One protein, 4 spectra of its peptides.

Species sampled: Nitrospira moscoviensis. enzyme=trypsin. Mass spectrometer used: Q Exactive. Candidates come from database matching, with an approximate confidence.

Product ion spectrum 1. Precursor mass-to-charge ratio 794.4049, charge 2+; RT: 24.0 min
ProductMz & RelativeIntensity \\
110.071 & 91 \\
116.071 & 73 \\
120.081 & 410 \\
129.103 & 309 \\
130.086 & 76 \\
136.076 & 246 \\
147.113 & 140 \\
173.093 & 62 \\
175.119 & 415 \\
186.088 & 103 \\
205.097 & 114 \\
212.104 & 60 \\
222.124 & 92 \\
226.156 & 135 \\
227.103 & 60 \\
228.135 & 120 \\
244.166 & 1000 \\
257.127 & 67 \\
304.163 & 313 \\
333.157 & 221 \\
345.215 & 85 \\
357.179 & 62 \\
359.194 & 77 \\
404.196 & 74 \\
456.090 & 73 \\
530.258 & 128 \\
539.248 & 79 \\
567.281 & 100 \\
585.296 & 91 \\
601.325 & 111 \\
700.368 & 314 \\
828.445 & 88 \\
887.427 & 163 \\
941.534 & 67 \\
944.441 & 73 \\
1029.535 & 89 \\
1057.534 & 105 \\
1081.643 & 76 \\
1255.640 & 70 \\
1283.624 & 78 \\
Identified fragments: 120.081 -> immonium F, 129.103 -> y(1)-H2O, 130.086 -> y(1)-NH3, 147.113 -> y(1), 186.088 -> int. GQ, 205.097 -> b(2), 226.156 -> y(2)-H2O, 228.135 -> int. NI, 244.166 -> y(2), 257.127 -> int. GQA, 333.157 -> b(3), 357.179 -> int. ENI, 359.194 -> y(3), 404.196 -> b(4), 601.325 -> y(5), 828.445 -> y(7), 941.534 -> y(8)
Best hit: FGQAENIQVEIDPK [0.99]

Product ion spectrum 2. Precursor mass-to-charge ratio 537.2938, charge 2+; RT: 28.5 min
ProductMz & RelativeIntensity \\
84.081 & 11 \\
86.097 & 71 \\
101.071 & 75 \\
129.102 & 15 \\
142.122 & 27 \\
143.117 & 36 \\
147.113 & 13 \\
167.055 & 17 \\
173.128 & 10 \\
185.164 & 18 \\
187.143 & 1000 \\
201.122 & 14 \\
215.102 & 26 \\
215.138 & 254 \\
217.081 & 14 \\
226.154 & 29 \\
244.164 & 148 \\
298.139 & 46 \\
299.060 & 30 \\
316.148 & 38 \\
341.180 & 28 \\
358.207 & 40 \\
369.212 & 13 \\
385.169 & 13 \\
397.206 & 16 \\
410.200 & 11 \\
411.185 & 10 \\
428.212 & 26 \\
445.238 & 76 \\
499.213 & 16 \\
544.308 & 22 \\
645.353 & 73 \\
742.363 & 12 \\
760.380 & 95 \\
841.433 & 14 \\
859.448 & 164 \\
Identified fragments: 84.081 -> immonium K-NH3, 86.097 -> immonium L/I, 129.102 -> y(1)-H2O, 147.113 -> y(1), 173.128 -> int. TV-CO, 187.143 -> a(2), 201.122 -> int. TV, 215.102 -> int. VD, 215.138 -> b(2), 217.081 -> int. DT, 226.154 -> y(2)-H2O, 244.164 -> y(2), 298.139 -> int. VDT-H2O, 316.148 -> int. VDT, 341.180 -> y(3)-NH3, 358.207 -> y(3), 428.212 -> y(4)-NH3, 445.238 -> y(4), 544.308 -> y(5), 645.353 -> y(6), 742.363 -> y(7)-H2O, 760.380 -> y(7), 841.433 -> y(8)-H2O, 859.448 -> y(8)
Best hit: TIVDTVSNPK [0.99]

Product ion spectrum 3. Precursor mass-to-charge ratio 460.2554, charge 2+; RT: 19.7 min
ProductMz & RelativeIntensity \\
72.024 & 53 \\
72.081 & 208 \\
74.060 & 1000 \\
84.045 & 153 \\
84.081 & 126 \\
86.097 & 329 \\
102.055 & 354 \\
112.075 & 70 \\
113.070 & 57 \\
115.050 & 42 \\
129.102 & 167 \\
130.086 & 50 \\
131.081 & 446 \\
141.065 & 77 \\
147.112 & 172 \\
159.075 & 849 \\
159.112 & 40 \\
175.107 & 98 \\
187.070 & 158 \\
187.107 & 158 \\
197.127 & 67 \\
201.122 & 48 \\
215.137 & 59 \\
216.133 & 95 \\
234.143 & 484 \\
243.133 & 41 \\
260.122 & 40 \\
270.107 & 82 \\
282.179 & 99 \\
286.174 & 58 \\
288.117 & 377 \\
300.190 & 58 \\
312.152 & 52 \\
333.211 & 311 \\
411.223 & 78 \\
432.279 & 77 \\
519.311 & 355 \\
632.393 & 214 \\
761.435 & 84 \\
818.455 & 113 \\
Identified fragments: 72.081 -> immonium V, 74.060 -> a(1), 84.045 -> immonium E-H2O, 84.081 -> immonium K-NH3, 86.097 -> immonium L/I, 102.055 -> immonium E, 129.102 -> y(1)-H2O, 130.086 -> y(1)-NH3, 131.081 -> a(2), 141.065 -> b(2)-H2O, 147.112 -> y(1), 159.075 -> b(2), 159.112 -> int. SV-CO, 187.070 -> int. GE, 187.107 -> int. SV, 201.122 -> int. IS, 215.137 -> int. EI-CO, 216.133 -> y(2)-H2O, 234.143 -> y(2), 243.133 -> int. EI, 260.122 -> a(3), 270.107 -> b(3)-H2O, 282.179 -> int. ISV-H2O, 286.174 -> int. SVV, 288.117 -> b(3), 300.190 -> int. ISV, 333.211 -> y(3), 432.279 -> y(4), 519.311 -> y(5), 632.393 -> y(6), 761.435 -> y(7), 818.455 -> y(8)
Best hit: TGEISVVSK [0.99]

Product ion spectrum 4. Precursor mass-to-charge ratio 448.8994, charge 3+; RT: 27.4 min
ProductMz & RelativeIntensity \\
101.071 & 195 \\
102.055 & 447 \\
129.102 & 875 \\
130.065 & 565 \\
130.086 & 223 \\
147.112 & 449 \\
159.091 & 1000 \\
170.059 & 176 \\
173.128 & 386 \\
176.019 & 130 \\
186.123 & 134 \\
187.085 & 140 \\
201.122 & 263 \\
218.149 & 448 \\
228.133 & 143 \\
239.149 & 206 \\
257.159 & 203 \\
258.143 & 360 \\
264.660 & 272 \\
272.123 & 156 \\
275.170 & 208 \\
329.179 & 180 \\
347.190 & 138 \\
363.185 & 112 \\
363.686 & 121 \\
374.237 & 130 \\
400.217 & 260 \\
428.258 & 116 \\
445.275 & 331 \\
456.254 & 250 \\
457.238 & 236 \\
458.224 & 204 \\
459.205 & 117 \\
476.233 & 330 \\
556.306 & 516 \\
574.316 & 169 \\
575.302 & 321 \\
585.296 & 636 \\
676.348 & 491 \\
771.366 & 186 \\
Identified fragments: 101.071 -> immonium Q, 102.055 -> immonium E, 129.102 -> y(1)-H2O, 130.086 -> y(1)-NH3, 147.112 -> y(1), 159.091 -> immonium W, 228.133 -> int. VQ, 239.149 -> b(2)-NH3, 257.159 -> y(2)-H2O, 258.143 -> y(2)-NH3, 275.170 -> y(2), 374.237 -> y(3), 428.258 -> a(4), 445.275 -> y(4), 456.254 -> b(4), 556.306 -> y(5)-H2O, 574.316 -> y(5), 585.296 -> b(5), 771.366 -> b(6)
Best hit: VREAEWEAVQK [0.99]

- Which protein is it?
  Transcription termination/antitermination protein NusA (nusA, A0A0K2GIS2).

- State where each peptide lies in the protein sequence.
  FGQAENIQVEIDPK (39-52), TGEISVVSK (53-61), TIVDTVSNPK (63-72), VREAEWEAVQK (118-128).

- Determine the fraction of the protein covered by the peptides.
  44 of 389 residues, which is 11%.